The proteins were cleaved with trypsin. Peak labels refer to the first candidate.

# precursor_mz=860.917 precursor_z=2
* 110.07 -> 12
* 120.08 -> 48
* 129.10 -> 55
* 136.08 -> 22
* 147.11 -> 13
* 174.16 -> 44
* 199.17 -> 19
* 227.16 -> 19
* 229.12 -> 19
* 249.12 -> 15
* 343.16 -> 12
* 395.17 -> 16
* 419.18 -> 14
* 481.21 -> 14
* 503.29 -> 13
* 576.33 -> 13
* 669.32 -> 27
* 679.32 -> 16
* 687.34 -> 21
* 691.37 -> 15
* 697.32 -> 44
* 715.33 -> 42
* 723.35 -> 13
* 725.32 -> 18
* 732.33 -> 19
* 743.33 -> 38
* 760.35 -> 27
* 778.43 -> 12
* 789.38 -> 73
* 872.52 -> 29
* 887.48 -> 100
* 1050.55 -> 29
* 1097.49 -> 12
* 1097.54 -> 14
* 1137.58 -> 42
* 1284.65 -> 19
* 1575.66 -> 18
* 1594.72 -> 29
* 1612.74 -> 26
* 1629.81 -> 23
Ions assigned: 576.33 (y5), 691.37 (y6 +D), 887.48 (y8 +PV), 1050.55 (y9 +Y), 1137.58 (y10 +S), 1284.65 (y11 +F), 129.10 (y1-H2O), 419.18 (b4-H2O), 343.16 (int VDQ), 120.08 (Imm-F), 136.08 (Imm-Y)
Top candidate: MGFTFSYPVDQTSLK, probability 90%
Formula: C79H117N17O24S | Calculated monoisotopic mass: 1719.8178 Da | Share of listed intensity explained: 35% | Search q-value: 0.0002 | Precursor neutral mass: 1719.819 Da